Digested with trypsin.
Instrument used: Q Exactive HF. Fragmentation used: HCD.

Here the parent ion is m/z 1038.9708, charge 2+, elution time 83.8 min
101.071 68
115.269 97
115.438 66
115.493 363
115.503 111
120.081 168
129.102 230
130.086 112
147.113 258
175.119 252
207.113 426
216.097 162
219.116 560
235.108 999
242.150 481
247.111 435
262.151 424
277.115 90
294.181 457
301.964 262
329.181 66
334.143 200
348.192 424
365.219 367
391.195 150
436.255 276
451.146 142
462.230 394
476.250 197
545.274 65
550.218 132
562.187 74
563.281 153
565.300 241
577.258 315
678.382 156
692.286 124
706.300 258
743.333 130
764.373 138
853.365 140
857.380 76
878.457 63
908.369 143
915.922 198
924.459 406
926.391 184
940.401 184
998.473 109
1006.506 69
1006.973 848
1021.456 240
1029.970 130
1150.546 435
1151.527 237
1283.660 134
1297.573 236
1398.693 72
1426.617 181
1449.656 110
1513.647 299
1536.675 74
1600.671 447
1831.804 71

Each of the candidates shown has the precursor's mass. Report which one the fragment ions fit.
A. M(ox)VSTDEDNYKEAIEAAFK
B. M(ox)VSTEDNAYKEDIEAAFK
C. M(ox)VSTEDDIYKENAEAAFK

M(ox)VSTDEDNYKEAIEAAFK, candidate A. The b and y ion matches total 14 for A, 10 for B and 10 for C.

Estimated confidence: very high
Annotation: 147.11 (y1+); 294.18 (y2+); 365.22 (y3+); 436.26 (y4+); 565.30 (y5+); 678.38 (y6+); 878.46 (y8+); 1283.66 (y11+); 1398.69 (y12+); 764.37 (y13++); 915.92 (y16++); 247.11 (b2+); 334.14 (b3+); 550.22 (b5+); 129.10 (y1-H2O+); 130.09 (y1-NH3+); 348.19 (y3-NH3+); 219.12 (a2+); 1006.97 (precursor-CH4SO++); 1029.97 (precursor-H2O++); 329.18 (internal-KEA); 120.08 (imm. F)
Further peaks fit a co-eluting peptide: SFIQSSEM(ox)LPSFEDAESR [z=2] - 175.12 (y1+); 235.11 (b2+); 262.15 (y2+); 391.20 (y3+); 462.23 (y4+); 476.25 (b4+); 563.28 (b5+); 577.26 (y5+); 706.30 (y6+); 853.37 (y7+); 926.39 (b8+); 940.40 (y8+); 1297.57 (y11+); 1426.62 (y12+); 1513.65 (y13+); 1600.67 (y14+)